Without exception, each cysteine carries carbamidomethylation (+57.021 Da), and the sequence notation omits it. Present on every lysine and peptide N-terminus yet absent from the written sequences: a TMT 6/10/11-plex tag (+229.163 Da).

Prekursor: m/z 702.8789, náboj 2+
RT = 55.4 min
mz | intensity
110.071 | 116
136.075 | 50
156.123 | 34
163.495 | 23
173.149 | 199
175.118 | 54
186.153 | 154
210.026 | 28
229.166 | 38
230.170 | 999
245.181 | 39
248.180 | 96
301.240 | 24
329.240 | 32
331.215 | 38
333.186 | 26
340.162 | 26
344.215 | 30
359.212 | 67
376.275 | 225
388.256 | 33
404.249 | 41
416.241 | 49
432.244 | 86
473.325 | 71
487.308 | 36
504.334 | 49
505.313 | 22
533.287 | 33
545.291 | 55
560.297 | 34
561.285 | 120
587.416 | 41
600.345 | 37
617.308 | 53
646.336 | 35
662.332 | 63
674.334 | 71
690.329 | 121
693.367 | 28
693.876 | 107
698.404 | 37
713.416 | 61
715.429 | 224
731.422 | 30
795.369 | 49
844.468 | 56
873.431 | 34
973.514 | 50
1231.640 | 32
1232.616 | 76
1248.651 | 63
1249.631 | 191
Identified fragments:
| m/z | ion |
|---|---|
| 230.17 | intact tag |
| 340.16 | int(PNQ) |
| 376.28 | y1 |
| 404.25 | a1 |
| 432.24 | b1 |
| 487.31 | y2-NH3 |
| 504.33 | y2 |
| 533.29 | a2 |
| 561.29 | b2 |
| 662.33 | a3 |
| 690.33 | b3 |
| 693.88 | prec-H2O++ |
| 698.40 | y4-NH3 |
| 715.43 | y4 |
| 844.47 | y5 |
| 973.51 | y6 |
Ranked matches:
1. W(+15.99)EEPNQK: 0.90
Mods: oxidation on W1 | Elemental formula: C57[13C]8H99N13[15N]2O19 | Calculated monoisotopic mass: 1403.7451 Da | Intensity explained: 52% | Backbone bonds with an ion: 5 of 6 | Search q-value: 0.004 | Residues whose order the peaks leave open: P4-N5

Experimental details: Organism: Bos taurus. Conditions of this sample: strain: Holstein; material: blood plasma. The protein sample was treated with trypsin for digestion. Source instrument: Q Exactive Plus.